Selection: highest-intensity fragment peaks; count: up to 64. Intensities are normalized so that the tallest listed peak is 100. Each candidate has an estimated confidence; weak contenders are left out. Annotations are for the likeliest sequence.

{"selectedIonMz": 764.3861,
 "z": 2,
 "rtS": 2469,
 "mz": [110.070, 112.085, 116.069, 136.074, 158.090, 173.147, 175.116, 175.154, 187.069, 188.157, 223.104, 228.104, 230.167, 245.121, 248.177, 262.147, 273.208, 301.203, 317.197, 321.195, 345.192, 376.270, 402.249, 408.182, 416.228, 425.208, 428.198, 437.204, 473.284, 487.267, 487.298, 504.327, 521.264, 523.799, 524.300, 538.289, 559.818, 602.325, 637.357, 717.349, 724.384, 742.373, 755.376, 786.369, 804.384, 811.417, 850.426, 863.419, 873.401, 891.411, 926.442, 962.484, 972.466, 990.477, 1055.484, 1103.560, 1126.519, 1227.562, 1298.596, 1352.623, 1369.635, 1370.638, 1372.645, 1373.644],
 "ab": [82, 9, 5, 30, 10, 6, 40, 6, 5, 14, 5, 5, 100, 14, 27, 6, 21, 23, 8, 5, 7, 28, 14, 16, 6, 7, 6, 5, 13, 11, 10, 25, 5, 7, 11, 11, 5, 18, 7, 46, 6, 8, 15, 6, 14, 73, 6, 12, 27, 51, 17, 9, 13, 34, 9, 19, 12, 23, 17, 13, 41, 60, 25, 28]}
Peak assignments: {"cleaved tag": 230.167, "y7": 811.417, "b7": 891.411, "b5": 717.349, "y1": 175.116, "b8": 990.477, "immonium Y": 136.074, "b7-H2O": 873.401, "y11": 1227.562, "b1": 301.203, "a1": 273.208, "b9": 1103.560, "b4": 602.325, "y8": 926.442, "y3-NH3": 408.182, "precursor-H2O++": 755.376, "y2-NH3": 245.121, "b2": 402.249, "b6": 804.384, "b3": 473.284, "b8-H2O": 972.466, "y10": 1126.519, "a7": 863.419, "y4": 538.289, "y1-NH3": 158.090, "y9": 1055.484, "immonium R-NH3": 112.085, "a8": 962.484, "y5": 637.357, "y3": 425.208, "b6-H2O": 786.369, "y2": 262.147, "y6": 724.384, "y4-NH3": 521.264}
Candidate: [TMT6plex]-ATAEDSSVLYSR
How sure: 99%
Mods: a TMT 6/10/11-plex tag on the N-terminus | Molecular formula: C62[13C]4H107N16[15N]O24 | Precursor mass error: -13.3 ppm | Matched intensity: 60% | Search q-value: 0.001 | From protein: Bifunctional glutamate/proline--tRNA ligase (Eprs1, Q8CGC7) | Protein's organism: Mus musculus | Observed mass: 1526.758 Da

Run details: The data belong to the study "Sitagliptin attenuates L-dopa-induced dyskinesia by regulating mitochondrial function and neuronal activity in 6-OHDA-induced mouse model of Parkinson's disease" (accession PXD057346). The biological material was derived from Mus musculus. Sample conditions: run type: fraction series; material: striatum; mixed conditions: vehicle + L-dopa and sitagliptin + L-dopa; fraction: fraction 01. The proteins underwent trypsin digestion. The instrument was Orbitrap Exploris 240, and the fragmentation method was HCD.